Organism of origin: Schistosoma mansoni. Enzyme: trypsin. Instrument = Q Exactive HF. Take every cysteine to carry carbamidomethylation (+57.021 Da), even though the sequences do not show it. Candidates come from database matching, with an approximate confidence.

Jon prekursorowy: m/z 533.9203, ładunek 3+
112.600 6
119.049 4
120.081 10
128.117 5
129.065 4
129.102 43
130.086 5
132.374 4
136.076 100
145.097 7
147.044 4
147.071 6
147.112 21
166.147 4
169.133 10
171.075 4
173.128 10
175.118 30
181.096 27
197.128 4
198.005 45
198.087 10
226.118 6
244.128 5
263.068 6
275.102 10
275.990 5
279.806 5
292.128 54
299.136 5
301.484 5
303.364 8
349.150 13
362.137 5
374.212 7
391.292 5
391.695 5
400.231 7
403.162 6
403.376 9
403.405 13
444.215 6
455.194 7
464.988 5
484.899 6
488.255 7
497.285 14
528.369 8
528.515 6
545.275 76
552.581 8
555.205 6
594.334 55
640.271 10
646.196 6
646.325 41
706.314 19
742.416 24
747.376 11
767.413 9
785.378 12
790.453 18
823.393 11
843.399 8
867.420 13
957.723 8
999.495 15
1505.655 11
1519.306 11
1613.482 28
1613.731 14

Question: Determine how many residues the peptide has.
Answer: It contains 14 residues.

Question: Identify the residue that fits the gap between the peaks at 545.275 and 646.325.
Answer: Difference 101.050, in line with threonine (T) (residue mass 101.048).

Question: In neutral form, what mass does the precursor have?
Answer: First m/z − 1.00728, then × 3: 1598.739 Da.

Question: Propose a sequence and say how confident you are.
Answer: YQYQGVNTTGNQAR (0.99)

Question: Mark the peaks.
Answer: Imm-Y at 136.076, y1 at 175.118, b2-NH3 at 275.102, b2 at 292.128, internal-YQG at 349.150, y3 at 374.212, b3 at 455.194, y4 at 488.255, y5 at 545.275, b5 at 640.271, y6 at 646.325, y7 at 747.376, y8-H2O at 843.399, y10-H2O at 999.495

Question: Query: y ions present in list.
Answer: y1, y3, y4, y5, y6 and y7.

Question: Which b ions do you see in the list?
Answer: b2, b3 and b5.